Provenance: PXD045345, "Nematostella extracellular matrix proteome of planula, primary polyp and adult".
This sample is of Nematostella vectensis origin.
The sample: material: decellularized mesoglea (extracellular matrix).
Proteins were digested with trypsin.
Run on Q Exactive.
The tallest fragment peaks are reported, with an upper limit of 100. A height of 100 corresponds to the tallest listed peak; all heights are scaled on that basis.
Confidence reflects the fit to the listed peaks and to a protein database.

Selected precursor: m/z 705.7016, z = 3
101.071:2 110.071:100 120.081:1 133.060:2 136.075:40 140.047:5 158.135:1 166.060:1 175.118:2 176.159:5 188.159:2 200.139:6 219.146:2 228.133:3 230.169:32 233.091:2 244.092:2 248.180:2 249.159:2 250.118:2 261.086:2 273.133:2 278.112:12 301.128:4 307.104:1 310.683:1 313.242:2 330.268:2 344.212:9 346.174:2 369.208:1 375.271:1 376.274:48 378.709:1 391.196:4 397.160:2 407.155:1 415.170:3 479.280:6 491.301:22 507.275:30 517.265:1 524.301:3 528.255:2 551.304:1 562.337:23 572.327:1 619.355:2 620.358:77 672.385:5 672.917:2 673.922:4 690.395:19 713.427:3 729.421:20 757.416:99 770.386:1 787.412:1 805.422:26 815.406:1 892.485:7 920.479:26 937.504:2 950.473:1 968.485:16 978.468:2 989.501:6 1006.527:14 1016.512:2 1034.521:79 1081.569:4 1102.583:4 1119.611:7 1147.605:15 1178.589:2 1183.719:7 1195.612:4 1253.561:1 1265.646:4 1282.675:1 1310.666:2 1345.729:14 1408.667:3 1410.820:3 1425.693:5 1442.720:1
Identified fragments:
ion	m/z
y1	376.274
y2	491.301
y3	562.337
y4	690.395
y5	805.422
y6	968.485
y7	1081.569
y8	1195.612
b1	344.212
b2	507.275
b3	620.358
b4	757.416
b5	920.479
b6	1034.521
b7	1147.605
b8	1310.666
b9	1425.693
y4-H2O	672.385
y5-H2O	787.412
y6-H2O	950.473
y8-NH3	1178.589
b6-H2O	1016.512
b9-NH3	1408.667
a2	479.280
a4	729.421
a5	892.485
a6	1006.527
a7	1119.611
a8	1282.675
internal NL-CO	200.139
internal NL	228.133
internal DQ	244.092
internal YN-CO	250.118
internal HY-CO	273.133
internal YN	278.112
internal HY	301.128
internal YNL	391.196
internal YDQ	407.155
internal HYN	415.170
internal LHYN	528.255
Q immonium	101.071
H immonium	110.071
Y immonium	136.075
intact tag	230.169
Sequences that fit:
- (tmt)-NYLHYNLYDQADK(tmt), probability 0.99
Modifications: a TMT 6/10/11-plex tag on the N-terminus and a TMT 6/10/11-plex tag on K13
Molecular formula: C91[13C]8H145N21[15N]2O28
Share of listed intensity explained: 88%
Protein: 26S proteasome regulatory subunit RPN3 (NEMVEDRAFT_v1g233482, A7SQQ7)
Measured neutral mass: 2114.083 Da
Order not fixed by the main ion series: none